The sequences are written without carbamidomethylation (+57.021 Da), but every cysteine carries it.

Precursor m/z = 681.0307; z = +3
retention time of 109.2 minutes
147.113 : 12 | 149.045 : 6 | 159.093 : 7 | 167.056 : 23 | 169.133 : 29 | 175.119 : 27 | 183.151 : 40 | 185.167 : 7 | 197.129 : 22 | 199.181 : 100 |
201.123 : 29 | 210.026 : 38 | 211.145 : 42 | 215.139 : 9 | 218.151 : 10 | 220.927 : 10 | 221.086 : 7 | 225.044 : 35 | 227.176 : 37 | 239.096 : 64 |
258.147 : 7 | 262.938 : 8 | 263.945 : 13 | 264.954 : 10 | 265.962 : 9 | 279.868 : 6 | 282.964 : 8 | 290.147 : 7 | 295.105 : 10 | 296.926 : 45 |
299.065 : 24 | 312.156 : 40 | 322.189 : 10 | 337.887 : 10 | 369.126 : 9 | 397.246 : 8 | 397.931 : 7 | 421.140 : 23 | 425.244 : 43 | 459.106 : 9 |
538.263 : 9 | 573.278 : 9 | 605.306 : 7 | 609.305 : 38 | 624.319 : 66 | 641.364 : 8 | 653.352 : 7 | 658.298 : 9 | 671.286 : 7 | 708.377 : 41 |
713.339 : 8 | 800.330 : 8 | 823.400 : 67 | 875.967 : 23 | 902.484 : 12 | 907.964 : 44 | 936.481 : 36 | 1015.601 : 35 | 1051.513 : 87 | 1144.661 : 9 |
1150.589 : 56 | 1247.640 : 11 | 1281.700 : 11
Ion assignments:
y1 147.11
y2 218.15
y10 1015.60
y12 1281.70
y17 2+ 907.96
b2 227.18
y2-NH3 201.12
y17-CH4SO 2+ 875.97
a2 199.18
Match: ILSDM[Oxidation]AIHEPQAFAALVAK - 90%
PTMs: oxidation on M5 | Molecular formula: C92H149N23O27S | Calculated monoisotopic mass: 2040.0714 Da | Error: -0.6 ppm | Intensity explained: 20% | Observed mass: 2040.070 Da
Probably co-isolated: LPVDIDVASEFR (2+), giving y1 175.12, b2 211.15, y2 322.19, b4 425.24, y4 538.26, y5 609.31, b6 653.35, y7 823.40, y8 936.48, y9 1051.51, y11 1247.64

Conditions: The enzyme used for digestion was trypsin. MS/MS acquired on Q Exactive.